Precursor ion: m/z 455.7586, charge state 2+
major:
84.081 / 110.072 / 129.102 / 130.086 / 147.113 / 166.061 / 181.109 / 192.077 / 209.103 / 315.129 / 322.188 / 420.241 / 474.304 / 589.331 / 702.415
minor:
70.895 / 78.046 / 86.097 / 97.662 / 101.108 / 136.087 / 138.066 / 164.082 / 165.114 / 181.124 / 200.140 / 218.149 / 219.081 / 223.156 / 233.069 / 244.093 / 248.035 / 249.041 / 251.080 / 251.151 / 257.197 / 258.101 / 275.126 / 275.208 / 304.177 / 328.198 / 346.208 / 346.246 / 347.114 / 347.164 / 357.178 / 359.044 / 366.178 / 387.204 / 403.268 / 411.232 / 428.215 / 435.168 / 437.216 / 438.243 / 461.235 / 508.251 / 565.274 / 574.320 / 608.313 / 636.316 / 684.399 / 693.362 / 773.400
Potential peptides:
1. AHLDAGAKK (confidence 50%)
2. AHIDAGAKK (confidence 50%)
Mass alone cannot separate the I and L versions.
Measured neutral mass: 909.503 Da
Marked peaks (top candidate): 84.08 (immonium K-NH3), 86.10 (immonium L/I), 101.11 (immonium K), 110.07 (immonium H), 129.10 (y1-H2O), 130.09 (y1-NH3), 147.11 (y1), 181.11 (a2), 200.14 (int(AK)), 209.10 (b2), 223.16 (int(HL-CO)), 244.09 (int(DAG)), 251.15 (int(HL)), 257.20 (y2-H2O), 275.21 (y2), 304.18 (b3-H2O), 315.13 (int(DAGA)), 322.19 (b3), 328.20 (int(AGAK)), 346.25 (y3), 357.18 (int(LDAG)), 366.18 (int(HLD)), 403.27 (y4), 411.23 (y8-H2O 2+), 420.24 (y8 2+), 437.22 (b4), 474.30 (y5), 508.25 (b5), 565.27 (b6), 589.33 (y6), 608.31 (a7), 636.32 (b7), 684.40 (y7-H2O), 702.42 (y7)

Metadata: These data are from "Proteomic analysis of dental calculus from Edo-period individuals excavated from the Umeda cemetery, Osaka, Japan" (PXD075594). Sample details: organism: Homo sapiens; material: dental calculus (archaeological). The proteins had been digested by trypsin. These are HCD spectra acquired on Q Exactive Plus.